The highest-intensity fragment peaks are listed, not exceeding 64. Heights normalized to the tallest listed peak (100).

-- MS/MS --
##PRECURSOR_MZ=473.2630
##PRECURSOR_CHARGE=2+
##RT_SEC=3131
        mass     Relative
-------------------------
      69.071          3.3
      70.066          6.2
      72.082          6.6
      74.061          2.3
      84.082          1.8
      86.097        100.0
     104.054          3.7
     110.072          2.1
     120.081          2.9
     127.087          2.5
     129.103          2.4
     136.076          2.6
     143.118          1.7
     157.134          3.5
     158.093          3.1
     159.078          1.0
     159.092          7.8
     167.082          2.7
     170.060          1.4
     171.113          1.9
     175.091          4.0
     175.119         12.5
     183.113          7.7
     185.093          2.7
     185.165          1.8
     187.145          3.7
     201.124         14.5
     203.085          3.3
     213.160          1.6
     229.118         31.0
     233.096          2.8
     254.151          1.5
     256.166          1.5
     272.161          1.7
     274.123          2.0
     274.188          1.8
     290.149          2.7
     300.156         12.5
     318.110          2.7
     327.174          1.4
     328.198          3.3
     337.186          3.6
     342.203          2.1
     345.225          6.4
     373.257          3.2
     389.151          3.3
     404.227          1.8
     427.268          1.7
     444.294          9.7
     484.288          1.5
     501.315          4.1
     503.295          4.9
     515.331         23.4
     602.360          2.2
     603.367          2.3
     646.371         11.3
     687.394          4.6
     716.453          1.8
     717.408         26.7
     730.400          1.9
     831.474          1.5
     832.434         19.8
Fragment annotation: 175.119 (y1) | 345.225 (y3) | 444.294 (y4) | 515.331 (y5) | 646.371 (y6) | 717.408 (y7) | 832.434 (y8) | 229.118 (b2) | 300.156 (b3) | 158.093 (y1-17) | 328.198 (y3-17) | 427.268 (y4-17) | 201.124 (a2) | 272.161 (a3) | 143.118 (AV-28 internal) | 171.113 (AV internal) | 175.091 (AM-28 internal) | 203.085 (AM internal) | 274.123 (AMA internal) | 318.110 (DAM internal) | 389.151 (DAMA internal) | 72.082 (imm V) | 86.097 (imm L/I) | 104.054 (imm M)
Interpretation: IDAMAVGLR
How sure: 0.99
Modified residues: none
Molecular formula: C40H72N12O12S
Theoretical neutral mass: 944.5113 Da
Precursor mass error: +0.1 ppm
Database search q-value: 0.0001
Precursor neutral mass: 944.511 Da
Likely also present: LDLVVAGTR, charge 2, m/z 472.28; its peaks: 342.203 (b3) | 404.227 (y4) | 503.295 (y5) | 602.360 (y6)

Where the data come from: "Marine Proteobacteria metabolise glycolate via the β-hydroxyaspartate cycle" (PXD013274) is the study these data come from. The sample under study is from Paracoccus denitrificans PD1222. Sample details: strain: PD1222; material: cells; time: mid-exponential phase; extract: SDS lysate, tryptic peptides (SP3). Enzyme used for proteolysis: trypsin. Source instrument: Q Exactive.